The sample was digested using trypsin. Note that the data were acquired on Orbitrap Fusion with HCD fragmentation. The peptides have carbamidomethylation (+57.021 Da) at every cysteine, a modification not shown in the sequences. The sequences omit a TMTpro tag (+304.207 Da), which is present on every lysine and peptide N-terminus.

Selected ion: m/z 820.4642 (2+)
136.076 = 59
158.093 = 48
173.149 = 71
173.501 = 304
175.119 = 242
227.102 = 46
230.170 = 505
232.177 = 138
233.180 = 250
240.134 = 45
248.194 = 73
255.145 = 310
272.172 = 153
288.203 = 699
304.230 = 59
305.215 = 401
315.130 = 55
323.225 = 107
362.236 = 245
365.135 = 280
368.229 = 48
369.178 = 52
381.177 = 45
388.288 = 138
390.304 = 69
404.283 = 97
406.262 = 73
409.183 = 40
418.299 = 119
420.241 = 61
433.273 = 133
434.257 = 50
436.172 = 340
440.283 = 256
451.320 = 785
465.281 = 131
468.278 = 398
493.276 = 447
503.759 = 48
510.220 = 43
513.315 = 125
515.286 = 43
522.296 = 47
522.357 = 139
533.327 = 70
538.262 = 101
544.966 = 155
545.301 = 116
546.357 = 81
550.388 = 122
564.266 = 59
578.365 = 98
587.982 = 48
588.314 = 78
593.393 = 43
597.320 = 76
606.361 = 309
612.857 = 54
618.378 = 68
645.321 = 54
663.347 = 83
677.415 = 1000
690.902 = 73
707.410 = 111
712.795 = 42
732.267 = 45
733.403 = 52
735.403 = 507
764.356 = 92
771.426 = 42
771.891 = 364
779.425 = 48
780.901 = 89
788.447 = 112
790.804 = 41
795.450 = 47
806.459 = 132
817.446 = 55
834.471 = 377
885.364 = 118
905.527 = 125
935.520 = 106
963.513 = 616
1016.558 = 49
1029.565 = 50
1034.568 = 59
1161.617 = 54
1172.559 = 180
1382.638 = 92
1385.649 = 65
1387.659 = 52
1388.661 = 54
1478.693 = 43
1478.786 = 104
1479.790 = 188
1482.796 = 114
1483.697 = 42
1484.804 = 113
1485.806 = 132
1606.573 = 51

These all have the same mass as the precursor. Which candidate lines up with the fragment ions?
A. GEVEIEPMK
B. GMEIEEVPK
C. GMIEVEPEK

Option C.

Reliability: confident, 99%
Marked peaks: 451.320: y1, 677.415: y3, 806.459: y4, 905.527: y5, 1034.568: y6, 362.236: b1, 493.276: b2, 606.361: b3, 735.403: b4, 834.471: b5, 963.513: b6, 788.447: y4-H2O, 1016.558: y6-H2O, 465.281: a2, 578.365: a3, 707.410: a4, 935.520: a6, 305.215: cleaved tag